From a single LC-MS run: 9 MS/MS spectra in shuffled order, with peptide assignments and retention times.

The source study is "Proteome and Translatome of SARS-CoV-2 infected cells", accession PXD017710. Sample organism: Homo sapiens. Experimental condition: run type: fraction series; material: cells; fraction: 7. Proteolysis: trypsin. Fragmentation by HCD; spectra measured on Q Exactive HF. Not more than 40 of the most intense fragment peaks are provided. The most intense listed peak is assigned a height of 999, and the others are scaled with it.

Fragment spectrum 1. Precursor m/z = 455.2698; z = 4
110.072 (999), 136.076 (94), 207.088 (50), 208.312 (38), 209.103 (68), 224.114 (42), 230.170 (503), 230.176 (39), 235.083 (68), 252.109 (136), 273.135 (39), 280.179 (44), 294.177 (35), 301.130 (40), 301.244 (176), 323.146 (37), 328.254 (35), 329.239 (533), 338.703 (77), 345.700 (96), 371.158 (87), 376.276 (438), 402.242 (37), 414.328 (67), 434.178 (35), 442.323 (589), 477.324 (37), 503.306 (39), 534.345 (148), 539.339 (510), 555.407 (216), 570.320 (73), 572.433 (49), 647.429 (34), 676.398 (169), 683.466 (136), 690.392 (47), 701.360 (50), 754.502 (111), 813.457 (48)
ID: (+229.16)-VLLQAHNHHYK(+229.16)
Estimated confidence: 99%
Fragment assignments: [(110.07, "imm. H"), (136.08, "imm. Y"), (209.10, "int AH"), (224.11, "int HN-CO"), (230.17, "tag ion"), (252.11, "int HN"), (273.14, "int HY-CO"), (301.13, "int HY"), (301.24, "a1"), (323.15, "int AHN"), (329.24, "b1"), (338.70, "y3^2"), (376.28, "y1"), (414.33, "a2"), (442.32, "b2"), (503.31, "b7^2"), (539.34, "y2"), (555.41, "b3"), (676.40, "y3"), (683.47, "b4"), (754.50, "b5"), (813.46, "y4")]
Eluted at 22.8 min

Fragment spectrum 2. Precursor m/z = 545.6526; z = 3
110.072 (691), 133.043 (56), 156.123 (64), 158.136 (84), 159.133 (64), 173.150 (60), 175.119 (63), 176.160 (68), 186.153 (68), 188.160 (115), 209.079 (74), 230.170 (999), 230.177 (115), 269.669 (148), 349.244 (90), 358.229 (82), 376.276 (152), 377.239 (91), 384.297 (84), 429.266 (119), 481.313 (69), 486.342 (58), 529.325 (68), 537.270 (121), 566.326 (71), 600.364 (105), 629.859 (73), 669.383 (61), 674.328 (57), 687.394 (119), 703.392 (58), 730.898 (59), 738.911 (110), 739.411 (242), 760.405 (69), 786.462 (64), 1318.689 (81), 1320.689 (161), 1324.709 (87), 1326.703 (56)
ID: (+229.16)-FC(+57.02)HNNK(+229.16)K(+229.16)
Estimated confidence: 98%
Fragment assignments: [(110.07, "imm. H"), (133.04, "imm. C(cam)"), (230.17, "tag ion"), (349.24, "a1"), (376.28, "y1"), (377.24, "b1"), (481.31, "y4^2"), (537.27, "b2"), (629.86, "y6^2"), (674.33, "b3")]
Eluted at 14.3 min

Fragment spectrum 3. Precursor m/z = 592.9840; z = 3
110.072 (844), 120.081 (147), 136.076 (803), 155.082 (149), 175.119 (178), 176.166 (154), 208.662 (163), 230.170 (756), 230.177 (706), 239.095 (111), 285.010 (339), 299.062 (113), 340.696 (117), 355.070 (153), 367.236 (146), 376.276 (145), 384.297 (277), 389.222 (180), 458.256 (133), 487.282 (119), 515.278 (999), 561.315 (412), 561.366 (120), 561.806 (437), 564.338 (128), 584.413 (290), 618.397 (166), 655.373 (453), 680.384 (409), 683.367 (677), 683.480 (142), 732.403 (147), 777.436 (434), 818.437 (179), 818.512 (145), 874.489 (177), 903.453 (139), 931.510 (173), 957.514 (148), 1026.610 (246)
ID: (+229.16)-GGGGGPAYGPPPSLHAR
Estimated confidence: 99%
Fragment assignments: [(110.07, "imm. H"), (136.08, "imm. Y"), (155.08, "int GP"), (175.12, "y1"), (230.17, "tag ion"), (340.70, "y6^2"), (389.22, "y7^2"), (458.26, "b4"), (487.28, "a5"), (515.28, "b5"), (655.37, "a7"), (680.38, "y6"), (683.37, "b7"), (777.44, "y7"), (874.49, "y8"), (903.45, "b9"), (931.51, "y9")]
Eluted at 31.3 min

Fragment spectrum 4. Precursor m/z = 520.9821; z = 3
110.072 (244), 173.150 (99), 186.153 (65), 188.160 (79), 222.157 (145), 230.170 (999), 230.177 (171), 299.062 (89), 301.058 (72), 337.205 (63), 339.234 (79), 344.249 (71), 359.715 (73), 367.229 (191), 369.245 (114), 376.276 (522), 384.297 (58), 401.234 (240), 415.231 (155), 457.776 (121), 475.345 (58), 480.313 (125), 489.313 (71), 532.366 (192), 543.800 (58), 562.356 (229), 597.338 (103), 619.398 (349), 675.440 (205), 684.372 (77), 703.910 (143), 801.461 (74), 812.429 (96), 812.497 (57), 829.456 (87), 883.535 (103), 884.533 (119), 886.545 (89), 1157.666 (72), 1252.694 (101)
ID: (+229.16)-RPMSQISGVK(+229.16)
Estimated confidence: 99%
Fragment assignments: [(230.17, "tag ion"), (376.28, "y1"), (415.23, "b5^2"), (475.35, "y2"), (532.37, "y3"), (543.80, "b8^2"), (597.34, "b3-NH3"), (619.40, "y4"), (684.37, "b4-NH3"), (801.46, "a5"), (812.43, "b5-NH3"), (829.46, "b5"), (1157.67, "y9-H2O")]
Eluted at 33.7 min

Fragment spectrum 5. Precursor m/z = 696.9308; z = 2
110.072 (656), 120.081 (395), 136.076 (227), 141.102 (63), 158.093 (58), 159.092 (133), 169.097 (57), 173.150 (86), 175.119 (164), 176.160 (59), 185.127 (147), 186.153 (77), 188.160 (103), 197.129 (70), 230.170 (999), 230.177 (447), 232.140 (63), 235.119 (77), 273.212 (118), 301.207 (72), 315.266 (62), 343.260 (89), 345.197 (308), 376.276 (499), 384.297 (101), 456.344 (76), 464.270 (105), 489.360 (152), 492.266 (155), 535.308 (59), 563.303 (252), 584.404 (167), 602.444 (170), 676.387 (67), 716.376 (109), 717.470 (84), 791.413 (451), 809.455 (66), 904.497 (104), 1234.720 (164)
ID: (+229.16)-DFAIDIIK(+229.16)
Estimated confidence: 99%
Fragment assignments: [(120.08, "imm. F"), (230.17, "tag ion"), (345.20, "b1"), (376.28, "y1"), (464.27, "a2"), (489.36, "y2"), (492.27, "b2"), (535.31, "a3"), (563.30, "b3"), (602.44, "y3"), (676.39, "b4"), (717.47, "y4"), (791.41, "b5"), (904.50, "b6")]
Eluted at 107.9 min

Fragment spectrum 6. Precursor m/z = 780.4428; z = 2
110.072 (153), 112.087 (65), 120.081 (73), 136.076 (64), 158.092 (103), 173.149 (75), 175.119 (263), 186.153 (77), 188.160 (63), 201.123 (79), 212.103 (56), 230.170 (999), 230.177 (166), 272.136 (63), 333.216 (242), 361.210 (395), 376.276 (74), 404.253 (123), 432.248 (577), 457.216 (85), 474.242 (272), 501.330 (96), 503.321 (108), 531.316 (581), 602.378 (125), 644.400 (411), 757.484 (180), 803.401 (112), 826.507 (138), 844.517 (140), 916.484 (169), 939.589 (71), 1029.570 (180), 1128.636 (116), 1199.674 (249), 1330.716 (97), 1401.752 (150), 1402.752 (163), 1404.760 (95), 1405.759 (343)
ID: (+229.16)-MAVILSLEQGNR
Estimated confidence: 99%
Fragment assignments: [(112.09, "imm. R-NH3"), (158.09, "y1-NH3"), (175.12, "y1"), (201.12, "int LS"), (230.17, "tag ion"), (272.14, "y2-NH3"), (333.22, "a1"), (361.21, "b1"), (404.25, "a2"), (432.25, "b2"), (457.22, "y4-NH3"), (474.24, "y4"), (503.32, "a3"), (531.32, "b3"), (644.40, "b4"), (757.48, "b5"), (803.40, "y7"), (826.51, "b6-H2O"), (844.52, "b6"), (916.48, "y8"), (939.59, "b7-H2O"), (1029.57, "y9"), (1128.64, "y10"), (1199.67, "y11")]
Eluted at 101.5 min

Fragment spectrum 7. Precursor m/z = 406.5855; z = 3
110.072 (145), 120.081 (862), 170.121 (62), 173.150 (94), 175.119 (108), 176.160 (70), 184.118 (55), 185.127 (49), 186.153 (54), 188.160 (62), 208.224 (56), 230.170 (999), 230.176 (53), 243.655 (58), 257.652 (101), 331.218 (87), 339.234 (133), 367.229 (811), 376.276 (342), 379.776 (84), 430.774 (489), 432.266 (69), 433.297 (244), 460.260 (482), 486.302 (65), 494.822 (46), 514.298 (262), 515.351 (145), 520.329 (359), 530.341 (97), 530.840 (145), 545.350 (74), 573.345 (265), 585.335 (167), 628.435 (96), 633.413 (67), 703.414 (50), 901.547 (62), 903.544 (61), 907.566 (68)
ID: (+229.16)-HFALSGK(+229.16)
Estimated confidence: 99%
Fragment assignments: [(110.07, "imm. H"), (120.08, "imm. F"), (184.12, "b1^2"), (185.13, "int AL"), (230.17, "tag ion"), (257.65, "b2^2"), (339.23, "a1"), (367.23, "b1"), (376.28, "y1"), (433.30, "y2"), (486.30, "a2"), (514.30, "b2"), (520.33, "y3"), (585.34, "b3"), (633.41, "y4")]
Eluted at 36.8 min

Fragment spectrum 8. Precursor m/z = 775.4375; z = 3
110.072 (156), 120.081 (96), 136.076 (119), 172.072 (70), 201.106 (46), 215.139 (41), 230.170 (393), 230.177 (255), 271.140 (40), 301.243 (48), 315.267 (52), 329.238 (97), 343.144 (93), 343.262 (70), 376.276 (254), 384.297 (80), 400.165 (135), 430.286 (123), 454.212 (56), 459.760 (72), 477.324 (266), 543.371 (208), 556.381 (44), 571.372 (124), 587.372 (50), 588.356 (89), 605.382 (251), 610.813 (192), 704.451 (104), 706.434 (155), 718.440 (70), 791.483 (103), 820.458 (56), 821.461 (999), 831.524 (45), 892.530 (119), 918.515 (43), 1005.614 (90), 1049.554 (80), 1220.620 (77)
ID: (+229.16)-VTLYDPMNGVLTSVQTK(+229.16)
Estimated confidence: 99%
Fragment assignments: [(136.08, "imm. Y"), (172.07, "int NG"), (215.14, "int TL"), (230.17, "tag ion"), (271.14, "int NGV"), (301.24, "a1"), (329.24, "b1"), (343.14, "int PMN"), (376.28, "y1"), (400.17, "int PMNG"), (430.29, "b2"), (477.32, "y2"), (543.37, "b3"), (587.37, "y3-H2O"), (588.36, "y3-NH3"), (605.38, "y3"), (704.45, "y4"), (706.43, "b4"), (791.48, "y5"), (821.46, "b5"), (892.53, "y6"), (918.52, "b6"), (1005.61, "y7"), (1049.55, "b7"), (1220.62, "b9")]
Eluted at 124.6 min

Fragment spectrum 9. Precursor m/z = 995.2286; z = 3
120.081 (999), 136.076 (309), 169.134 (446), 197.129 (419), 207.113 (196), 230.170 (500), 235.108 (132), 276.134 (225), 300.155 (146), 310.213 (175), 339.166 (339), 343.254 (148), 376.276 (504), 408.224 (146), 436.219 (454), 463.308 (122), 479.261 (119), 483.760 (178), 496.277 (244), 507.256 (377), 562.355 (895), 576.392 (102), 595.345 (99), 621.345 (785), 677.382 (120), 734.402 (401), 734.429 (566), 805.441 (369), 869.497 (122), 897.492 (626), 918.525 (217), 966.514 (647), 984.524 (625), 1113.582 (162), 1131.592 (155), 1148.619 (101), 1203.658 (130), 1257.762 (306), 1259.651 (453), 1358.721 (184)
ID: (+229.16)-LYDLYSFQVIPVLGEVIAGDWK(+229.16)
Estimated confidence: 99%
Fragment assignments: [(120.08, "imm. F"), (136.08, "imm. Y"), (169.13, "int PV-CO"), (197.13, "int PV"), (207.11, "int SF-CO"), (230.17, "tag ion"), (235.11, "int SF"), (276.13, "int FQ"), (300.16, "int LGE"), (310.21, "int VIP"), (343.25, "b1"), (376.28, "y1"), (496.28, "int PVLGE"), (562.36, "y2"), (595.35, "int PVLGEV"), (621.35, "b3"), (677.38, "y3"), (734.40, "y4"), (734.43, "b4"), (805.44, "y5"), (869.50, "a5"), (897.49, "b5"), (918.53, "y6"), (966.51, "b6-H2O"), (984.52, "b6"), (1113.58, "b7-H2O"), (1131.59, "b7"), (1203.66, "y9"), (1259.65, "b8"), (1358.72, "b9")]
Eluted at 129.0 min